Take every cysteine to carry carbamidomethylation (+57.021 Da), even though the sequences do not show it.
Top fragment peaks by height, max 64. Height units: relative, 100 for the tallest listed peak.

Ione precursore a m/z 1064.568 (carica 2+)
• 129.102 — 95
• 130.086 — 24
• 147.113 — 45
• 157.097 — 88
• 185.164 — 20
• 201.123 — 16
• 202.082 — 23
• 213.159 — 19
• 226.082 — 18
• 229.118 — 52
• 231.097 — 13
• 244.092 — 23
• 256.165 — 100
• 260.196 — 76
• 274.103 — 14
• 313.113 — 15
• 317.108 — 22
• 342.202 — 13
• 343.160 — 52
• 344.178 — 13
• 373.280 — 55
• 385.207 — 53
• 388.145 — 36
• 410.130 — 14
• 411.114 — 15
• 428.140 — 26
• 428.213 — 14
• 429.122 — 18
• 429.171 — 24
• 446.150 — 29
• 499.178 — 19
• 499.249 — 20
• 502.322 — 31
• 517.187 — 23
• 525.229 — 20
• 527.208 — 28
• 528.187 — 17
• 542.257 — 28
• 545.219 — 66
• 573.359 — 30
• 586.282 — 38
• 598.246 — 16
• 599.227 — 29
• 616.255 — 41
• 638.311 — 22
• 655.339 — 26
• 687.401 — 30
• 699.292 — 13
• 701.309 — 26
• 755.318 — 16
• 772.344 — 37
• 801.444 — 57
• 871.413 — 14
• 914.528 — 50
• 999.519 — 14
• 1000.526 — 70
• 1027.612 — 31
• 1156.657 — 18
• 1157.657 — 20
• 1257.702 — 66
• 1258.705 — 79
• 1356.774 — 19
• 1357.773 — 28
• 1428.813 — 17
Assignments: 147.113 [y1 +K], 260.196 [y2 +L], 373.280 [y3 +L], 502.322 [y4 +E], 573.359 [y5 +A], 687.401 [y6 +N], 801.444 [y7 +N], 914.528 [y8 +L], 1027.612 [y9 +I], 1156.657 [y10 +E], 1257.702 [y11 +T], 1356.774 [y12 +V], 157.097 [b1 +(+43.01)-I], 256.165 [b2 +V], 385.207 [b3 +E], 499.249 [b4 +N], 586.282 [b5 +S], 701.309 [b6 +D], 772.344 [b7 +A], 871.413 [b8 +V], 130.086 [y1-NH3], 755.318 [b7-NH3], 129.102 [a1], 201.123 [internal-VT], 202.082 [internal-NS], 226.082 [internal-EN-H2O], 229.118 [internal-VE], 231.097 [internal-TE], 244.092 [internal-EN], 274.103 [internal-SDA], 317.108 [internal-NSD], 343.160 [internal-VEN], 344.178 [internal-TEI], 388.145 [internal-NSDA], 428.213 [internal-NAEL], 429.171 [internal-NNAE], 446.150 [internal-ENSD], 1157.657 [y10 isotope], 1258.705 [y11 isotope], 1357.773 [y12 isotope]
Proposed peptide: (+43.01)-IVENSDAVTEILNNAELLK
Est. probability: 0.99
Runners-up: none found
Mods: carbamylation on the N-terminus
Elemental formula: C91H154N24O34
Calculated mass: 2127.1059 Da
Cleavages seen: 18 of 18
Protein match: 26S proteasome non-ATPase regulatory subunit 5 (PSMD5, Q16401)
Neutral mass: 2127.121 Da

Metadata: The biological source of the sample is Homo sapiens. Sample details: clinical group: histologically normal; time: fetal; material: testis; extract: basic reversed-phase peptide fractionation; method: basic reversed-phase fractionation, LTQ Orbitrap Elite; fraction: 27. Protease for the digest: trypsin. Acquired with HCD fragmentation.